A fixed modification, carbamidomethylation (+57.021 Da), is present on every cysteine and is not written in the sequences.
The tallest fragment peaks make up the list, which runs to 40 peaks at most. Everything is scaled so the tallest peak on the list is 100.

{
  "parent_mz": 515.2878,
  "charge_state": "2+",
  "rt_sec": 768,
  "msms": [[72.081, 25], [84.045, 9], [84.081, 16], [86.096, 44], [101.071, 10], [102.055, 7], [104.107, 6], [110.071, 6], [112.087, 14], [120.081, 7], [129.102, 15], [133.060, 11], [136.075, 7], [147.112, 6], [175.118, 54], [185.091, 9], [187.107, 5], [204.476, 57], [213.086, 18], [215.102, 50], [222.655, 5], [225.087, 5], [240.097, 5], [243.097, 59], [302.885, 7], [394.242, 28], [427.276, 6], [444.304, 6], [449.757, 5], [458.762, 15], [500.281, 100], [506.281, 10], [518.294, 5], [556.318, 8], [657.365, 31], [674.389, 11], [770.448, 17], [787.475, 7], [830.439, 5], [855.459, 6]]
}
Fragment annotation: 175.118 is y1, 444.304 is y3, 674.389 is y5, 787.475 is y6, 394.242 is y6++, 458.762 is y7++, 243.097 is b2, 855.459 is b7, 427.276 is y3-NH3, 556.318 is y4-NH3, 657.365 is y5-NH3, 770.448 is y6-NH3, 449.757 is y7-H2O++, 225.087 is b2-H2O, 215.102 is a2, 506.281 is parent-H2O++, 500.281 is int(TELR), 84.045 is Imm-E-H2O, 86.096 is Imm-L/I, 102.055 is Imm-E, 112.087 is Imm-R-NH3
Peptide: [Delta:H(2)C(2)]-SEITELRR
Probability: 80%
Neutral mass: 1028.561 Da

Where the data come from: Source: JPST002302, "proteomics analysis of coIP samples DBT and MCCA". Taxon: Mus musculus. Sample conditions: genotype: wild type; treatment: anti-DBT antibody pull-down. Digested with trypsin. Instrument used: Q Exactive. Fragmentation used: HCD.